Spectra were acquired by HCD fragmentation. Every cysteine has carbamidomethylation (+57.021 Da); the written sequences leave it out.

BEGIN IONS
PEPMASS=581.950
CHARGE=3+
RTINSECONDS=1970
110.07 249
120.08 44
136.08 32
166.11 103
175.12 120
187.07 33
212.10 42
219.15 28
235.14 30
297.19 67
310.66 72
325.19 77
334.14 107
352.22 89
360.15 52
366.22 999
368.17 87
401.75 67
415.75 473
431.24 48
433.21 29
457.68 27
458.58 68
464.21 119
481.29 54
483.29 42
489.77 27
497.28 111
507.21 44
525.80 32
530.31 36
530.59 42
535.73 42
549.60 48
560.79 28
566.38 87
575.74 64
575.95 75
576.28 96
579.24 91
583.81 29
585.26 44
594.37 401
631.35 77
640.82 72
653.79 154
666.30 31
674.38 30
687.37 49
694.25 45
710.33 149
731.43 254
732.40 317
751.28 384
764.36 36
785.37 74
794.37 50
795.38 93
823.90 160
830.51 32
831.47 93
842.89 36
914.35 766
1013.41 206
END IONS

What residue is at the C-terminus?
Arginine, symbol R.

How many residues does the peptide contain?
Peptide length = 16 residues.

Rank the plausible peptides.
RPGGIIHVYGDDSSDR (99%)

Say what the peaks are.
366.22,b7^2+
914.35,y8
415.75,b8^2+
594.37,b6
751.28,y7
731.43,b7
110.07,immonium H
1013.41,y9
175.12,y1
464.21,y4
497.28,b9^2+
576.28,precursor-H2O^3+ M+1
579.24,y5
566.38,a6
325.19,int(PGGI)
575.95,precursor-H2O^3+
785.37,b15^2+
640.82,b12^2+
575.74,y10^2+
481.29,b5
360.15,y3-NH3
794.37,y15^2+
507.21,y9^2+
212.10,int(PGG)
136.08,immonium Y
525.80,b10^2+
457.68,y8^2+

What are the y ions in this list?
y1, y4, y5, y7, y8, y9, y10 and y15.